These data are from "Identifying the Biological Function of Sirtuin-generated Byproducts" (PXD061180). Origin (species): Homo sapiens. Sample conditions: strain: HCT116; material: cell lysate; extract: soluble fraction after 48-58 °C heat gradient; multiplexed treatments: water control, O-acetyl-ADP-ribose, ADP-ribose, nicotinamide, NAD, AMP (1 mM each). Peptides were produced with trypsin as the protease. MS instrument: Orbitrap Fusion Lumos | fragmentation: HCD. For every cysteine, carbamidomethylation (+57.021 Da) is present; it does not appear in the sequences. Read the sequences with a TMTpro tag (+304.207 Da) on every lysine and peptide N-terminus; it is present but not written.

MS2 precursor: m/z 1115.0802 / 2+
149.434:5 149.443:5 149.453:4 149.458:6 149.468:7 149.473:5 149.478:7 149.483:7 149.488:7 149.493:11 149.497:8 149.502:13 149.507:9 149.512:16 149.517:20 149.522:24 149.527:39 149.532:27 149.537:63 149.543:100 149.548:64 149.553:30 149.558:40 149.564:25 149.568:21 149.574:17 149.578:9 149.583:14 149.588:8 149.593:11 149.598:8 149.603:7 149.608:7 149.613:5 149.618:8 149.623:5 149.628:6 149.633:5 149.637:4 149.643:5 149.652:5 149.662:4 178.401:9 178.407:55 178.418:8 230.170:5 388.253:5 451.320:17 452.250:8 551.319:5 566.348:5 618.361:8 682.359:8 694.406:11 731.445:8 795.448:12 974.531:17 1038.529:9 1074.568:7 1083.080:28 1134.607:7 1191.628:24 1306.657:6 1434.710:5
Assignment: M[+15.9949]VMIQDGPQNTGADK [0.90]
Mods: oxidation on M1
Monoisotopic mass: 2228.1426 Da
Precursor mass error: +1.4 ppm
Intensity explained: 19%
Taxon: Homo sapiens
Measured neutral mass: 2228.146 Da
Identified fragments: {"451.320": "y1", "566.348": "y2", "694.406": "y4", "1134.607": "y8", "1191.628": "y9", "1306.657": "y10", "452.250": "b1", "551.319": "b2", "682.359": "b3", "795.448": "b4", "1038.529": "b6", "1434.710": "b10", "618.361": "b3-CH4SO", "731.445": "b4-CH4SO", "974.531": "b6-CH4SO", "1083.080": "prec-CH4SO²⁺"}